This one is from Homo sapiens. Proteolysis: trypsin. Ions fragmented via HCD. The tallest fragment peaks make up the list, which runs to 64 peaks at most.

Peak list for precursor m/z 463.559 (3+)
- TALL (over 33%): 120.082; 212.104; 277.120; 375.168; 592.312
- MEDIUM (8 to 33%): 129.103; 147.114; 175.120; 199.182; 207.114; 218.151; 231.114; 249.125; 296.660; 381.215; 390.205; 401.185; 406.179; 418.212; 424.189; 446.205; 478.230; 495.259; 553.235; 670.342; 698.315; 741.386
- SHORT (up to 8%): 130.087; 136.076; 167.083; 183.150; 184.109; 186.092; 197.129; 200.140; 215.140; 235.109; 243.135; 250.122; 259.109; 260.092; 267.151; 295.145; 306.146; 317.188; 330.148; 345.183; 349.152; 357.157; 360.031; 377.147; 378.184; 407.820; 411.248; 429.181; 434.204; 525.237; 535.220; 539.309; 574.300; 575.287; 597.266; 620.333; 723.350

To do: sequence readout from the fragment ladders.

Precursor record: m/z 463.559 | charge 3+ | neutral mass 1387.655 Da.

The y-ion series, read from the C-terminus, with a start of 19.018 (water plus a proton):
y1 147.114: +128.096 = K
y2 218.151: +71.037 = A
y3 381.215: +163.064 = Y
y4 495.259: +114.044 = N
y5 592.312: +97.053 = P
y6 723.350: +131.038 = M
Subtracting the last y ion from MH+: 665.31 = residues not identified by this step

Start at 1.007 (a proton) and follow the b series from the N-terminus:
b2 277.120: +276.113 = a gap that fits E + F (order open)
b3 424.189: +147.069 = F
b4 553.235: +129.046 = E

b 553.235 plus y 723.350 differs from the neutral mass plus two protons by 113.08 = L/I

Putting the steps together: <276.113>FELMPNYAK. This is not a full sequence. Any L could be I.

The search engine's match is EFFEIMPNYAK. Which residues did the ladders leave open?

The gap of 276.113 is EF, calculated 276.111.
Its calculated mass is 1387.648 Da, and the precursor gives 1387.655.

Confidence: 0.99
Explained peaks: 120.082 [immonium F] | 592.312 [y5] | 277.120 [b2] | 212.104 [internal PN] | 375.168 [internal PNY] | 406.179 [b3-H2O] | 249.125 [a2] | 381.215 [y3] | 207.114 [internal YA-CO] | 446.205 [internal PNYA] | 495.259 [y4] | 129.103 [y1-H2O] | 424.189 [b3] | 147.114 [y1] | 553.235 [b4] | 390.205 [internal FEI] | 218.151 [y2] | 296.660 [y5++] | 478.230 [y4-NH3] | 136.076 [immonium Y] | 130.087 [y1-NH3] | 723.350 [y6] | 267.151 [internal FF-CO] | 535.220 [b4-H2O] | 575.287 [y5-NH3] | 295.145 [internal FF] | 259.109 [b2-H2O] | 215.140 [internal EI-CO] | 235.109 [internal YA] | 349.152 [internal NYA] | 184.109 [internal PN-CO] | 243.135 [internal EI] | 525.237 [a4] | 200.140 [y2-H2O]